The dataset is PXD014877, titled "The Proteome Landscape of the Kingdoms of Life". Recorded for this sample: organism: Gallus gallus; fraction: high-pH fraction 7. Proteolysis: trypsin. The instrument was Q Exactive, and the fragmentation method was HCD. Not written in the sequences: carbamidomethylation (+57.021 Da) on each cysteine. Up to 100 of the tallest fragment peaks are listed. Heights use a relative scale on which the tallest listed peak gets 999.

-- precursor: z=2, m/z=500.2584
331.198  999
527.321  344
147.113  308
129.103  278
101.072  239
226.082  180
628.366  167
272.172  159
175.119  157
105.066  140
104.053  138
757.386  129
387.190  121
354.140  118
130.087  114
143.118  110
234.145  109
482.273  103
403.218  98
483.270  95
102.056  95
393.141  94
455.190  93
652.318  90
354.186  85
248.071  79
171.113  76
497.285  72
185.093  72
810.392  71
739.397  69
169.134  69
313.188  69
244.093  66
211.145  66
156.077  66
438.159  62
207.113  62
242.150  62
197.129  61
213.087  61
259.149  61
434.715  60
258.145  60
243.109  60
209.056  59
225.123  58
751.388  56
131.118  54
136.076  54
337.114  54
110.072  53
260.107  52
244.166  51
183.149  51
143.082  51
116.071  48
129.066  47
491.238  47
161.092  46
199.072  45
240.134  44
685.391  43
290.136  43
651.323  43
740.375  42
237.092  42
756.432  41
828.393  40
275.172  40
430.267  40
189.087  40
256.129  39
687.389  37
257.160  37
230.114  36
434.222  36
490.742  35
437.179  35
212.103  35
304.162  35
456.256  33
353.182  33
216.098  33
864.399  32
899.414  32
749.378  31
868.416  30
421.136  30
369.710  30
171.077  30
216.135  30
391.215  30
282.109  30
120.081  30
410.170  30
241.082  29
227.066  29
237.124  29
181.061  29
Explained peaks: 147.11 = y1, 234.15 = y2, 331.20 = y3, 430.27 = y4, 527.32 = y5, 628.37 = y6, 756.43 = y7, 244.09 = b2, 129.10 = y1-H2O, 130.09 = y1-NH3, 216.14 = y2-H2O, 313.19 = y3-H2O, 739.40 = y7-NH3, 369.71 = y7-H2O(2+), 226.08 = b2-H2O, 227.07 = b2-NH3, 354.14 = b3-H2O, 455.19 = b4-H2O, 102.06 = a1, 216.10 = a2, 101.07 = imm Q
Putative peptide: ENQTPVPSK (99%)
Modifications: none; Molecular formula: C42H70N12O16; Precursor error: -1.0 ppm; Intensity explained: 43%; Cleavages seen: 7 of 8; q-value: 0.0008; Source protein: NLR family CARD domain containing 5 (NLRC5, A0A8V0ZG98); Protein positions: 1008-1016; Taxon: Gallus gallus; Observed mass: 998.502 Da; Order not fixed by the main ion series: E1-N2